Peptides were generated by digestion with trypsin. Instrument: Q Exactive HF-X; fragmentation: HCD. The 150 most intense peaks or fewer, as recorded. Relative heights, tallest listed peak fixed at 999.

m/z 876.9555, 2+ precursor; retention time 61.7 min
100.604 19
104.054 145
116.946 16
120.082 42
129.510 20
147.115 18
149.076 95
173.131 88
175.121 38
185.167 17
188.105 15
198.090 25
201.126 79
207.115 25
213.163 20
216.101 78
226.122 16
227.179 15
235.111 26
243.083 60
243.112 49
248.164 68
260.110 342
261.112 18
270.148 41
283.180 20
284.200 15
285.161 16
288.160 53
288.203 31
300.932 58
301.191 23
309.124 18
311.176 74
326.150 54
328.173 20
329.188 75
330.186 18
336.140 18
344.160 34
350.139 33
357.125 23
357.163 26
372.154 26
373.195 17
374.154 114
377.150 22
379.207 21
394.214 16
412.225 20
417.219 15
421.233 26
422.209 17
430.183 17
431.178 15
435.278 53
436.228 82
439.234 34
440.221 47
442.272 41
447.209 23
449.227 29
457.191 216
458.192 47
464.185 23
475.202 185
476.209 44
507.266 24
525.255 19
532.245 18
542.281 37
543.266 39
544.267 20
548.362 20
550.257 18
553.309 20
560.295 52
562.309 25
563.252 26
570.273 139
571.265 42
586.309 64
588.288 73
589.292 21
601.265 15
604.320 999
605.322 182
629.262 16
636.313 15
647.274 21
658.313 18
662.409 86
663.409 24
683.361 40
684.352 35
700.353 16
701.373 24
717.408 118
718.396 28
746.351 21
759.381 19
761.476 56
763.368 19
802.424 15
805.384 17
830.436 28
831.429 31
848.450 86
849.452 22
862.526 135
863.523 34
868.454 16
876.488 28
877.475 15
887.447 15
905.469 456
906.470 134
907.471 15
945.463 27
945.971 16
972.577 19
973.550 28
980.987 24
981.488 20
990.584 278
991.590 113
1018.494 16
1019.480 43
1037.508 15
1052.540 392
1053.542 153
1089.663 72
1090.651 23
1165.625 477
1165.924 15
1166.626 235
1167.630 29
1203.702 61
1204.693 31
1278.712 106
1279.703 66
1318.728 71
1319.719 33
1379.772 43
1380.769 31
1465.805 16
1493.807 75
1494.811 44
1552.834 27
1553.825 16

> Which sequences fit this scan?
MQNTILFGMIPAGMTK
Conf.: confident
Other possibilities: none

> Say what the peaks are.
ion	m/z
M immonium	104.054
F immonium	120.082
y1	147.115
NT-CO internal	188.105
NT-H2O internal	198.090
NT internal	216.101
PAG internal	226.122
IL internal	227.179
b2-NH3	243.083
QN internal	243.112
y2	248.164
b2	260.110
b2 isotope	261.112
NTI-H2O internal	311.176
QNT-H2O internal	326.150
NTI internal	329.188
FGM internal	336.140
QNT internal	344.160
b3-NH3	357.125
PAGM internal	357.163
b3	374.154
y3	379.207
y4	436.228
NTIL internal	442.272
a4	447.209
LFGM internal	449.227
b4-H2O	457.191
b4-H2O isotope	458.192
b4	475.202
b4 isotope	476.209
y5	507.266
a5	560.295
b5-H2O	570.273
b5-NH3	571.265
y6-H2O	586.309
b5	588.288
b5 isotope	589.292
y6	604.320
y6 isotope	605.322
b6-H2O	683.361
b6-NH3	684.352
b6	701.373
y7	717.408
y15-H2O++	802.424
b7-H2O	830.436
b7	848.450
b7 isotope	849.452
a8	877.475
b8-H2O	887.447
b8	905.469
b8 isotope	906.470
b8 2nd isotope	907.471
b9-H2O	1018.494
b9-NH3	1019.480
y10	1052.540
y10 isotope	1053.542
y11	1165.625
y11 isotope	1166.626
y11 2nd isotope	1167.630
y12	1278.712
y14	1493.807
y14 isotope	1494.811
Further peaks fit a co-eluting peptide: SLSFDNVQTVNLFLR, charge 2, m/z 876.97; its peaks: y1 175.121, b2 201.126, b3 288.160, y3 435.278, y4 548.362, b5 550.257, y5 662.409, y6 761.476, b7 763.368, y7 862.526, y8 990.584, y10 1203.702, y11 1318.728, y12 1465.805, y13 1552.834